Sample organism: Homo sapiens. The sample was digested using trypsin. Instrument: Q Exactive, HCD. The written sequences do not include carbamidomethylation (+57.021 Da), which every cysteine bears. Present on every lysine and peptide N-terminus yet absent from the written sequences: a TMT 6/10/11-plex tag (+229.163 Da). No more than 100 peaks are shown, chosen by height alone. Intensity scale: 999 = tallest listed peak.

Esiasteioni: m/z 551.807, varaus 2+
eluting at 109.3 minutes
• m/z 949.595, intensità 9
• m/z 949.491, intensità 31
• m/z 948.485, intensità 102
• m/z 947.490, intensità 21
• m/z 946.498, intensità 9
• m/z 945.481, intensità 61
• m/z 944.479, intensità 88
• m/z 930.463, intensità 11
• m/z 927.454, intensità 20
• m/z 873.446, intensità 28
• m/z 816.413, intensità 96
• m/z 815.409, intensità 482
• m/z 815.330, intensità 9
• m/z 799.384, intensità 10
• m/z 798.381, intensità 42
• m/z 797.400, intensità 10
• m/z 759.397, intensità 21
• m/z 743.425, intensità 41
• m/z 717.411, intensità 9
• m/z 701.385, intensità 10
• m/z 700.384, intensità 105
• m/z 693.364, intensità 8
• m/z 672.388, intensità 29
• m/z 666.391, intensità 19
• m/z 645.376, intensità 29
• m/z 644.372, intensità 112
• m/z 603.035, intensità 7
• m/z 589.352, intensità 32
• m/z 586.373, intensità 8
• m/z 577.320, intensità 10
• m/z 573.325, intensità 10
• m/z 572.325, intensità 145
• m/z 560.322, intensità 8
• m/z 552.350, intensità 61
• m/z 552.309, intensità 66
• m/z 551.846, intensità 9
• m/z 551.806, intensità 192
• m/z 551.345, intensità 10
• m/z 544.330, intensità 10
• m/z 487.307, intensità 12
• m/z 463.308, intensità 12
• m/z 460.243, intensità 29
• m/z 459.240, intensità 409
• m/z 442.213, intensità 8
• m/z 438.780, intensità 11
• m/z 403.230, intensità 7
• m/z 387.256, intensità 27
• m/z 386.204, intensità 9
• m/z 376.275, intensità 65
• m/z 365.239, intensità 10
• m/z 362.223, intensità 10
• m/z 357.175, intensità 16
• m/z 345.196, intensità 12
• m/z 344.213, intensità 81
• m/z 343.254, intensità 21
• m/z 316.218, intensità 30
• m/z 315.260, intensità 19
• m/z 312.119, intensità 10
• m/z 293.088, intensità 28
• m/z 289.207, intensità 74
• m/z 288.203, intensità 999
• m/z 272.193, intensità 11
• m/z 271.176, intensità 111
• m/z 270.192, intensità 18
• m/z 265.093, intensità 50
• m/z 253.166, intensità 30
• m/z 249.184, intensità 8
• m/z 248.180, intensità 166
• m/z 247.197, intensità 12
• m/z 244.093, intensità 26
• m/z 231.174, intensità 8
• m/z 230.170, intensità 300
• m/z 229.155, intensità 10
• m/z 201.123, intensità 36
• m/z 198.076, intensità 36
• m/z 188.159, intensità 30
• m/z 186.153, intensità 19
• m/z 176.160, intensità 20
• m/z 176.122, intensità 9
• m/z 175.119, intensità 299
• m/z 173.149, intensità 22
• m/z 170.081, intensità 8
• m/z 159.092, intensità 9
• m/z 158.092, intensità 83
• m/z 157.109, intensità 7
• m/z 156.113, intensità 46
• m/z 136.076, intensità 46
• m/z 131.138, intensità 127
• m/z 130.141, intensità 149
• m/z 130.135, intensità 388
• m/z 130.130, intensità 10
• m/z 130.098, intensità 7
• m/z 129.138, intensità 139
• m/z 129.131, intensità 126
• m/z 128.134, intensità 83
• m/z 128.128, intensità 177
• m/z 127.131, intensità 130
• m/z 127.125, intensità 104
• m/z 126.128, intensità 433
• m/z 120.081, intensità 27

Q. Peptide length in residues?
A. Number of residues: 7.

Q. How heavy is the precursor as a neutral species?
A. Using (m/z − 1.00728) × 2, the mass is 1101.599 Da.

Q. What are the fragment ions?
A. 175.119 y(1) +R, 288.203 y(2) +L, 644.372 y(5) +LNE, 759.397 y(6) +D, 344.213 b(1) +N, 459.240 b(2) +D, 572.325 b(3) +L, 815.409 b(5) +NE, 157.109 y(1)-H2O, 158.092 y(1)-NH3, 270.192 y(2)-H2O, 271.176 y(2)-NH3, 442.213 b(2)-NH3, 797.400 b(5)-H2O, 798.381 b(5)-NH3, 316.218 a(1), 544.330 a(3), 551.806 parent++, 244.093 internal NE, 357.175 internal LNE, 230.170 whole tag, 126.128 reporter, 127.125 reporter, 127.131 reporter, 128.128 reporter, 128.134 reporter, 129.131 reporter, 129.138 reporter, 130.130 reporter, 130.135 reporter, 130.141 reporter, 131.138 reporter, 176.122 y(1) isotope, 231.174 whole tag isotope, 289.207 y(2) isotope, 460.243 b(2) isotope, 552.309 parent++ isotope, 573.325 b(3) isotope, 645.376 y(5) isotope, 799.384 b(5)-NH3 isotope, 816.413 b(5) isotope

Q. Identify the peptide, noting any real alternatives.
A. NDLNELR
Est. probability: 0.90

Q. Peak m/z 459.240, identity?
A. At m/z 459.240: b(2), corresponding to the first 2 residues (ND), charge 1+.

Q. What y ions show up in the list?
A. y1, y2, y5 and y6.

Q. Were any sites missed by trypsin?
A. Zero.

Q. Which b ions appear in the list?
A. b1, b2, b3 and b5.